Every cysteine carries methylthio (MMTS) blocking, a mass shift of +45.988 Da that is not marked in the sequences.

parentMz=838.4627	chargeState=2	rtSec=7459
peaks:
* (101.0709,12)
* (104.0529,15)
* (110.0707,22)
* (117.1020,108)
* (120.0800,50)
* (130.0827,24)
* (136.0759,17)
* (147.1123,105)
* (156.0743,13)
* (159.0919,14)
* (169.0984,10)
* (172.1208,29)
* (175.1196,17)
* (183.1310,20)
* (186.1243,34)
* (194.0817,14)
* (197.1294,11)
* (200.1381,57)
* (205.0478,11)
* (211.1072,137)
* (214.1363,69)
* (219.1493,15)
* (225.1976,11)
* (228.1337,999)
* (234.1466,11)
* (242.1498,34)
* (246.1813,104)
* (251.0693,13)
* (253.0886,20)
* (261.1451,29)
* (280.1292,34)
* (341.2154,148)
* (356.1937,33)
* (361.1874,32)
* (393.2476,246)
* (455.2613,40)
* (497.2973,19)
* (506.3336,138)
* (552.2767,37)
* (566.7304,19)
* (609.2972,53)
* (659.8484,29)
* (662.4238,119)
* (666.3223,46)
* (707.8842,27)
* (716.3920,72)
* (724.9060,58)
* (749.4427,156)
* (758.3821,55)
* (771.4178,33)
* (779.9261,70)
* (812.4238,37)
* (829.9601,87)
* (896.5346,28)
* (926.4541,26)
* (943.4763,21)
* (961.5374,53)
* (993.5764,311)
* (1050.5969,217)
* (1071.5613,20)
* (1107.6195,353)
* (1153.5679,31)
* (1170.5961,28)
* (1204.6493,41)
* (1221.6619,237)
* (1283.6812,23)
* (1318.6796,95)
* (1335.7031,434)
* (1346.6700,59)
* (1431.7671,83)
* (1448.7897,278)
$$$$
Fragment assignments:
147.1123: y1 +K
246.1813: y2 +V
393.2476: y3 +F
506.3336: y4 +I
662.4238: y6 +GV
896.5346: y8 +FS
993.5764: y9 +P
497.2973: y9²⁺
1050.5969: y10 +G
1107.6195: y11 +G
1221.6619: y12 +N
1335.7031: y13 +N
1448.7897: y14 +I
724.9060: y14²⁺
228.1337: b2 +VQ
341.2154: b3 +I
455.2613: b4 +N
1170.5961: b12
1283.6812: b13 +I
1204.6493: y12-NH3
1318.6796: y13-NH3
659.8484: y13-NH3²⁺
1431.7671: y14-NH3
716.3920: y14-NH3²⁺
779.9261: y15-H2O²⁺
211.1072: b2-NH3
552.2767: b5-NH3
609.2972: b6-NH3
666.3223: b7-NH3
1153.5679: b12-NH3
200.1381: a2
829.9601: precursor-NH3²⁺
242.1498: internal QI
356.1937: internal QIN
101.0709: immonium Q
120.0800: immonium F
Best match: VQINNGGPFSGVIFVK - firm
PTMs: none; Molecular formula: C78H122N20O21; Monoisotopic mass: 1674.9093 Da; Explained intensity: 82%; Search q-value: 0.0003; Source protein: ZP domain-containing protein (HPBE_LOCUS6193, A0A3P7Y3L6); Position in protein: 643-658; Taxon: Heligmosomoides polygyrus; Residues the ladder does not order: V1-Q2, F9-S10, G11-V12

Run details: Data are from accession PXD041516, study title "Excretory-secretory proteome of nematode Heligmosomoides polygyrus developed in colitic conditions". This one is from Heligmosomoides polygyrus bakeri. Conditions of this sample: material: excretory-secretory products; time: L4 stage (6 days post infection). The enzyme used for digestion was trypsin. These spectra were measured on LTQ Orbitrap Elite.